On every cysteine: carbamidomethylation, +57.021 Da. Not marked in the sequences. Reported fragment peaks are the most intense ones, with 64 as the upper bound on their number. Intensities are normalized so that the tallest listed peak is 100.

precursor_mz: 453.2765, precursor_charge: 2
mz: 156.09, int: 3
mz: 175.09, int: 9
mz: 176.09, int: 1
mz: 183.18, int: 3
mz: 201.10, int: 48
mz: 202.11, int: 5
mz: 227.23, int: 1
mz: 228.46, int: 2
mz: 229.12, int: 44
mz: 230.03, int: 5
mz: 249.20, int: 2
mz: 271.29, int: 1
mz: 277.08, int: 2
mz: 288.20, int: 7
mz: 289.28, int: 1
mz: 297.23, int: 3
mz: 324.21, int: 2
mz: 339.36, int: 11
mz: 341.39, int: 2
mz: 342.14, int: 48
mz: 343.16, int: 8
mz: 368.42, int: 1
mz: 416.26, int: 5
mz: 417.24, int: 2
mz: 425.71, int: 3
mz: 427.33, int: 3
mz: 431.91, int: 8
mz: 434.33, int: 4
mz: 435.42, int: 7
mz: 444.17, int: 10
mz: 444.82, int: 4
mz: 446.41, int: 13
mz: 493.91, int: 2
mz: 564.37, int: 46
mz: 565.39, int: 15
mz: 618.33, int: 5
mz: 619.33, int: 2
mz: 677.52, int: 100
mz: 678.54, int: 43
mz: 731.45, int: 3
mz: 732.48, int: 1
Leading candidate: DILLYLR
Assignment confidence: probable
Formula: C43H72N10O11
Monoisotopic mass: 904.5382 Da
Mass error: +0.3 ppm
Backbone bonds with an ion: 4 of 6
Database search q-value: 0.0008
Order taken from the database: D1-I2, L4-Y5
Annotated peaks:
| m/z | ion |
|---|---|
| 175.09 | y1 |
| 201.10 | a2 |
| 229.12 | b2 |
| 288.20 | y2 |
| 324.21 | b3-H2O |
| 339.36 | y5++ |
| 342.14 | b3 |
| 427.33 | a4 |
| 434.33 | y3-NH3 |
| 444.17 | precursor-H2O++ |
| 564.37 | y4 |
| 565.39 | y4 isotope |
| 618.33 | b5 |
| 619.33 | b5 isotope |
| 677.52 | y5 |
| 678.54 | y5 isotope |
| 731.45 | b6 |
| 732.48 | b6 isotope |

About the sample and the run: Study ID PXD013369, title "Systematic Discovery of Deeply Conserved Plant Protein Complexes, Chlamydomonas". Species sampled: Chlamydomonas reinhardtii. Sample conditions: run type: fraction series; strain: UTEX 2337 (cell wall-less); material: whole cells; extract: nuclear extract (CelLytic PN kit); method: size exclusion fractionation (BioSep-SEC-s4000), Orbitrap Fusion; fraction: 27. The proteins underwent trypsin digestion. Low-resolution MS/MS; allow 0.5 m/z on fragment masses.